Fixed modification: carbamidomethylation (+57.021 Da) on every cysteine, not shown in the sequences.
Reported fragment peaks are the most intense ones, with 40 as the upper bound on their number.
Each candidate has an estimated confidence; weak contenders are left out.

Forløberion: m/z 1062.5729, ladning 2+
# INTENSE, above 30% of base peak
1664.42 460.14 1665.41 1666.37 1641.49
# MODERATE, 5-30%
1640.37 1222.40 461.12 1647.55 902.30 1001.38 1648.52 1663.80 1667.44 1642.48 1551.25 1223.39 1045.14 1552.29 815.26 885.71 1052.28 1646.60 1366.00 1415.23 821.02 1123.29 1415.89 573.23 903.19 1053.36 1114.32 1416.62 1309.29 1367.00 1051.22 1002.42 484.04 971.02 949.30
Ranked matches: {"AIGLEPALNMIVSGNAIPSEK": "90%"}
Mods: none | Molecular formula: C93H158N24O30S | Monoisotopic mass: 2123.1296 Da | Mass error: +0.8 ppm | Backbone bonds with an ion: 8 of 20 | Order not shown by the fragments: A1-L4, P6-M10, G14-A16, P18-K21
Ion assignments:
b17	1664.42
y4	460.14
b17 13C	1665.41
b12	1222.40
y4 13C	461.12
y9	902.30
y10	1001.38
b12 13C	1223.39
y8	815.26
y17++	885.71
b17-H2O	1646.60
y16++	821.02
b11	1123.29
y5	573.23
y9 13C	903.19
y11	1114.32
b13	1309.29
y10 13C	1002.42
b5	484.04

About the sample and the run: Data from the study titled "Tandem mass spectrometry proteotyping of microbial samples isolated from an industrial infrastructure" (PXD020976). Proteins were cut into peptides with trypsin. Acquired on LTQ Orbitrap. Fragment tolerance: 0.5 m/z.